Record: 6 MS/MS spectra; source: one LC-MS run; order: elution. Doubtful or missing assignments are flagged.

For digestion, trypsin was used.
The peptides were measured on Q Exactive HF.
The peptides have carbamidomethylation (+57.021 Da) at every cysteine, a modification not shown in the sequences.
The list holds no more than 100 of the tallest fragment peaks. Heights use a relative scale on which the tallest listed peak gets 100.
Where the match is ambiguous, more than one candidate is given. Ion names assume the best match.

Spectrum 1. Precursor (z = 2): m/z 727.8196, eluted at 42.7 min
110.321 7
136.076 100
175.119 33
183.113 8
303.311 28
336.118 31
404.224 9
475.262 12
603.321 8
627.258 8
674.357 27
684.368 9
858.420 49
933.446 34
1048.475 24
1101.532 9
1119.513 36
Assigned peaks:
136.076: imm. Y
175.119: y1
336.118: b3
404.224: y4
475.262: y5
603.321: y6
674.357: y7
858.420: y8-H2O
933.446: y9
1048.475: y10
1119.513: y11
Proposed peptides: {"DGYADGW(ox)AQAGTAR": "75%", "anything else": "25%"}

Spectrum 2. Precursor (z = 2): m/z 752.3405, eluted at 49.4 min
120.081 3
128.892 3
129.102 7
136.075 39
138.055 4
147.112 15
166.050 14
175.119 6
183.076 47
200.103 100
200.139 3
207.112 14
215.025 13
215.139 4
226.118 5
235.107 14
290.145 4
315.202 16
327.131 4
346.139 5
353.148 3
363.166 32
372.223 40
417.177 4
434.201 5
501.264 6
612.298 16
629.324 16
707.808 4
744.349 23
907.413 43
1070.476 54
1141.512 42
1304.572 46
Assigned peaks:
129.102: y1-H2O
136.075: imm. Y
147.112: y1
183.076: b2-NH3
200.103: b2
200.139: y2-H2O
207.112: int. YA-CO
226.118: int. GPA
235.107: int. YA
315.202: y3
327.131: int. YY
346.139: b3-NH3
363.166: b3
372.223: y4
417.177: b4-NH3
434.201: b4
501.264: y5
612.298: y6-NH3
629.324: y6
744.349: y7
907.413: y8
1070.476: y9
1141.512: y10
1304.572: y11
Proposed peptides: {"AQYAYYDQQ(deam)GPAK": "99%"}
Formula: C68H94N16O23
Explained intensity: 91%
Order taken from the database: A1-Q2, P11-A12

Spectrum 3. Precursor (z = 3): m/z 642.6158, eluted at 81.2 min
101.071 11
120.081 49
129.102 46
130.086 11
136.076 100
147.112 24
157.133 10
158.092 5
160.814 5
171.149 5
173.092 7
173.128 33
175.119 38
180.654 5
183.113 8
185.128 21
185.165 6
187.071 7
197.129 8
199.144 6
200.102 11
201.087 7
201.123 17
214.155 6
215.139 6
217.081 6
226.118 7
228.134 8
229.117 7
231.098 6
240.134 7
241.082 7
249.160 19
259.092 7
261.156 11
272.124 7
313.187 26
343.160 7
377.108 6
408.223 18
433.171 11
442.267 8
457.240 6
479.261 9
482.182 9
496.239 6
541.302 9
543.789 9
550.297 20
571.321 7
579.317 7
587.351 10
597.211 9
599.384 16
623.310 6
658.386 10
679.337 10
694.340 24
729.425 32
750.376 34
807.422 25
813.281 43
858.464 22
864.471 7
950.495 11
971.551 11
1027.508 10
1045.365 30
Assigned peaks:
120.081: imm. F
129.102: y1-H2O
130.086: y1-NH3
136.076: imm. Y
147.112: y1
240.134: y4²⁺
261.156: y2
272.124: int. AEA
343.160: int. AEAA
408.223: y3
479.261: y4
482.182: b4
550.297: y5
597.211: b5
679.337: y6
750.376: y7
813.281: b7
950.495: y9
1045.365: b9-H2O
Proposed peptides: {"(fo)-HMNADTDYSIAEAAFNK": "85%", "anything else": "15%"}
Formula: C82H120N22O30S
Explained intensity: 45%
Order taken from the database: H1-A4, T6-D7, S9-I10

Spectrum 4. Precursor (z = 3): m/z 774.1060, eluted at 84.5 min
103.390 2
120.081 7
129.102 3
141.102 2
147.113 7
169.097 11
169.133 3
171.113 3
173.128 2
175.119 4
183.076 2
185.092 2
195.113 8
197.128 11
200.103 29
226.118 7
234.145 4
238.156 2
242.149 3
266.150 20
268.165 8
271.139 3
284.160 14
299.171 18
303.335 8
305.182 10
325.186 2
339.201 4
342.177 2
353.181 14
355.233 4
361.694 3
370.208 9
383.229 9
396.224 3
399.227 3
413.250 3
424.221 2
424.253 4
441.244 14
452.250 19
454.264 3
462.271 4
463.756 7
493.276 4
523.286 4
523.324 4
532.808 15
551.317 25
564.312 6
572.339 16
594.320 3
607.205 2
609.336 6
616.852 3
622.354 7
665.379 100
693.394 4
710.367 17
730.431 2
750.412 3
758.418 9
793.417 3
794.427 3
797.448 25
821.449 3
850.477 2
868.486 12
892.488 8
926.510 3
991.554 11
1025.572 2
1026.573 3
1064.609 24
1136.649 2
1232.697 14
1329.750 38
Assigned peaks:
129.102: y1-H2O
141.102: int. AP-CO
147.113: y1
169.097: int. AP
169.133: int. VP-CO
171.113: int. VA
183.076: b2-NH3
185.092: int. AP(ox)
195.113: int. PP
197.128: int. VP
200.103: b2
226.118: int. PQ
234.145: y2
242.149: int. VAA
266.150: int. PPA
268.165: int. APV
284.160: int. P(ox)AV
299.171: b3
305.182: y3
339.201: int. VAAP
353.181: b4-NH3
370.208: b4
383.229: int. P(ox)AVV
396.224: int. VAPQ
399.227: y8²⁺
413.250: a5
424.221: b5-NH3
441.244: b5
452.250: int. PAP(ox)AV
462.271: int. PPAPV
493.276: int. PVAPQ
532.808: y11²⁺
551.317: int. PAP(ox)AVV
564.312: int. PQPAVA
572.339: y6
609.336: b7
616.852: y13²⁺
665.379: y14²⁺
793.417: b9
797.448: y8
850.477: y9-H2O
868.486: y9
892.488: b10
991.554: b11
1064.609: y11
1232.697: y13
1329.750: y14
Proposed peptides: {"AQVAAPAP(ox)AVVPPAPVAPQPAVASK": "70%", "anything else": "30%"}

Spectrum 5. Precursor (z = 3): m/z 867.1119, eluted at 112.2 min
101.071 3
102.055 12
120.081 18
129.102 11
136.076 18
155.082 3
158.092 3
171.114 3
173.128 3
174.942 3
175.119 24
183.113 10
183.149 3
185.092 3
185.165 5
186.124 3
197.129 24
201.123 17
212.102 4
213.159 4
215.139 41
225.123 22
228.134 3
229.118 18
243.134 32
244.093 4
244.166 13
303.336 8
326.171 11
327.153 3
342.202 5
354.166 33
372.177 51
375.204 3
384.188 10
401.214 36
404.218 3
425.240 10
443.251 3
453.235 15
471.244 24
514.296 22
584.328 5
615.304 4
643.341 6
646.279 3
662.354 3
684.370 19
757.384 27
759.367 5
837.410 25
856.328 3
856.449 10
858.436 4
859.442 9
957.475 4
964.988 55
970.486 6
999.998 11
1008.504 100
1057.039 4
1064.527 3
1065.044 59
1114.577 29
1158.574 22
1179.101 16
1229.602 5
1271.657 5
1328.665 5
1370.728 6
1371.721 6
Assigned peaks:
102.055: a1
158.092: y1-NH3
173.128: int. IS-CO
175.119: y1
183.113: int. IS-H2O
185.092: int. SP
185.165: int. VI-CO
201.123: int. IS
212.102: int. PN
213.159: int. VI
215.139: a2
225.123: b2-H2O
229.118: int. EV
243.134: b2
244.093: int. NE
342.202: int. LEV
354.166: b3-H2O
372.177: b3
384.188: y3-NH3
401.214: y3
443.251: a4
453.235: b4-H2O
471.244: b4
514.296: y4
584.328: b5
643.341: y5
757.384: y6
856.449: y7
859.442: y15²⁺
964.988: y17²⁺
970.486: y8
999.998: y18-NH3²⁺
1008.504: y18²⁺
1065.044: y19²⁺
1114.577: y20²⁺
1158.574: y10
1179.101: y21²⁺
1229.602: b11
1271.657: y11
1328.665: b12
1370.728: y12
1371.721: y12 13C
Proposed peptides: {"ELEVISPNPLDVISTNVNEIPER with a sodium ion in place of a proton (+21.982 Da) (unlocalised)": "90%"}

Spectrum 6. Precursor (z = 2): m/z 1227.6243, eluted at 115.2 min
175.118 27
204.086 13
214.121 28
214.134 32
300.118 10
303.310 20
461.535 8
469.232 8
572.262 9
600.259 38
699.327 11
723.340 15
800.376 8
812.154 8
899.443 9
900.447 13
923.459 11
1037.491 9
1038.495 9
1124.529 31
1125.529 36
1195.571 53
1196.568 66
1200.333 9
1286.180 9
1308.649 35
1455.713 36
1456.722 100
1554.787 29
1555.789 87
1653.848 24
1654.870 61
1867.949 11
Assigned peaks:
175.118: y1
600.259: int. PNSSN(deam)V
723.340: y6
800.376: b8
899.443: b9
900.447: b9 13C
923.459: y8
1037.491: y9
1038.495: y9 13C
1124.529: y10
1125.529: y10 13C
1195.571: y11
1196.568: y11 13C
1308.649: y12
1455.713: y13
1456.722: y13 13C
1554.787: y14
1555.789: y14 13C
1653.848: y15
1867.949: y17
Proposed peptides: {"ISPNSSN(deam)VVVFLASNSLGTEFNR picked at isotope +1": "75%", "ISPN(deam)SSNVVVFLASNSLGTEFNR picked at isotope +1": "15%"}